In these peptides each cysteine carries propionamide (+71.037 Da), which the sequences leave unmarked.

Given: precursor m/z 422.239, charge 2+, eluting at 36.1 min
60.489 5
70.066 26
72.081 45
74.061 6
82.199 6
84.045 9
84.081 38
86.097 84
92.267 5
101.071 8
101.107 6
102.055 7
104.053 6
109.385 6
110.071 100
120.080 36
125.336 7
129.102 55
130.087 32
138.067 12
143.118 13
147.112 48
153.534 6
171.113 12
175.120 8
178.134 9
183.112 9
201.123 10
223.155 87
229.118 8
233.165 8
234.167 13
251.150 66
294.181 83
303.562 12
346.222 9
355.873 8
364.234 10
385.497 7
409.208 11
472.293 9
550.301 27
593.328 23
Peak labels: y1 +K = 147.11, y2 +F = 294.18, y5 +LGE = 593.33, b2 +HI = 251.15, b3 +L = 364.23, b5 +GE = 550.30, y1-H2O = 129.10, y1-NH3 = 130.09, b3-H2O = 346.22, a2 = 223.16, internal LG-CO = 143.12, internal LG = 171.11, imm. E-H2O = 84.05, imm. K-NH3 = 84.08, imm. L/I = 86.10, imm. K = 101.11, imm. E = 102.06, imm. H = 110.07, imm. F = 120.08
Candidates, best first:
#1 HILGEFK (95%)
PTMs: none | Chemical formula: C40H62N10O10 | Theoretical neutral mass: 842.4650 Da | Share of listed intensity explained: 75% | Backbone bonds with an ion: 4 of 6 | From protein: Ubiquitin-associated and SH3 domain-containing protein A (UBASH3A, Q5EA73) | Organism: Bos taurus | Measured neutral mass: 842.463 Da | Order not shown by the fragments: H1-I2, G4-E5

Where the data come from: Derived from Bos taurus. Experimental condition: strain: German Holstein; material: kidney cortex and medulla; medium: total mixed ration, 15% crude protein. The protease here was trypsin. Acquisition was done on Q Exactive HF.